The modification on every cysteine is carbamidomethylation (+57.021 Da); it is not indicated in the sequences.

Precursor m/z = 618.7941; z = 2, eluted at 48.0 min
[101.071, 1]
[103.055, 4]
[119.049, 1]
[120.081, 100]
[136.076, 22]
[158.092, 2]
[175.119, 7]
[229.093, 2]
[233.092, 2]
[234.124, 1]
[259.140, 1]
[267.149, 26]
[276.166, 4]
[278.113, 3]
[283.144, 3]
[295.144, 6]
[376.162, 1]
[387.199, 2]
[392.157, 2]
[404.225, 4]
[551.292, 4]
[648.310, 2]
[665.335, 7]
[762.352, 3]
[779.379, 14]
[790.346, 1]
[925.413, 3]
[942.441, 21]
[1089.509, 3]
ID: FFYNNFQTR
Assignment confidence: 99%
Modified residues: none | Molecular formula: C59H77N15O15 | Intensity explained: 95% | Bonds covered: 8 of 8 | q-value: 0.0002 | Observed mass: 1235.574 Da | Stretches of unproven order: none
Peaks accounted for:
Q immonium 101.071
F immonium 120.081
Y immonium 136.076
y1-17 158.092
y1 175.119
int NN 229.093
y2-17 259.140
a2 267.149
y2 276.166
int YN 278.113
b2 295.144
int NNF 376.162
y3-17 387.199
int YNN 392.157
y3 404.225
y4 551.292
y5-17 648.310
y5 665.335
y6-17 762.352
y6 779.379
y7-17 925.413
y7 942.441
y8 1089.509

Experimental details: Taxonomy: Synechococcus elongatus PCC 7942 = FACHB-805. Isolated thylakoid membranes digested in-solution with trypsin (Rapigest, ammonium bicarbonate), C18 StageTip desalting; nanoLC-MS/MS on a Q Exactive in data-dependent top-10 mode; label-free quantification in Progenesis QI. Recorded for this sample: strain: PCC 7942; material: isolated thylakoid membranes; genotype: wild type; medium: BG11; treatment: growth light (40 µmol photons m-2 s-1); time: 14 days. The protein sample was treated with trypsin for digestion. Instrument: Q Exactive.